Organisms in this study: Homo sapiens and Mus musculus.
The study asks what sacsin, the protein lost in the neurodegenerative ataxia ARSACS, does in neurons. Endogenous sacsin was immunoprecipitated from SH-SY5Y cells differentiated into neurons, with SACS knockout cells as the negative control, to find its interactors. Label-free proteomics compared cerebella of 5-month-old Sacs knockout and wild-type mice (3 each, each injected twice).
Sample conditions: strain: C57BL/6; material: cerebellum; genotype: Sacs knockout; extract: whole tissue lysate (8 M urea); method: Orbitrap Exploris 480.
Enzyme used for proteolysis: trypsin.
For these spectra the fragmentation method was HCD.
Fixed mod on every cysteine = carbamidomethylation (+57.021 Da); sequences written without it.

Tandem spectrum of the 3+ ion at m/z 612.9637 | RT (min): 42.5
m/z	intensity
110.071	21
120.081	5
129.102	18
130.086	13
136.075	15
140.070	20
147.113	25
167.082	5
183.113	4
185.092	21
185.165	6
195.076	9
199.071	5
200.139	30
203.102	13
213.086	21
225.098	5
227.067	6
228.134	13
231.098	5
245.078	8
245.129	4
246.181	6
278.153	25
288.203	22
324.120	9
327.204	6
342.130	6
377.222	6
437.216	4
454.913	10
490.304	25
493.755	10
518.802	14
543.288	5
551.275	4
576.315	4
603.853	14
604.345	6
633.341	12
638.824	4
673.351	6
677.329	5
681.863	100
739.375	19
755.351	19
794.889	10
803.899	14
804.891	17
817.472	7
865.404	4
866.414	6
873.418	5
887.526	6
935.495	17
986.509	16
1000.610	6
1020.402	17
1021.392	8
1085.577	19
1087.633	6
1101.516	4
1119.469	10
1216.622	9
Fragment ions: 681.863 y11^2, 147.113 y1, 490.304 y4, 278.153 y2, 213.086 b2-18, 739.375 y12^2, 129.102 y1-18, 136.075 imm(Y), 518.802 y8^2, 803.899 y13^2, 130.086 y1-17, 203.102 a2, 633.341 y10^2, 794.889 y13-18^2, 245.078 int ED, 377.222 y3, 227.067 int ED-18, 342.130 b3-18, 673.351 y11-17^2, 231.098 b2, 576.315 y9^2
ID: ETEDPNDNRYLLVMK
How sure: 99%
Modifications: none; Molecular formula: C78H125N21O28S; Theoretical neutral mass: 1835.8724 Da; Precursor error: -1.7 ppm; Intensity explained: 46%; Bonds covered: 10 of 14; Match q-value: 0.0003; Neutral mass: 1835.869 Da; Peptide ends: one end was not made by the enzyme; Residues whose order the peaks leave open: E1-T2, N8-L11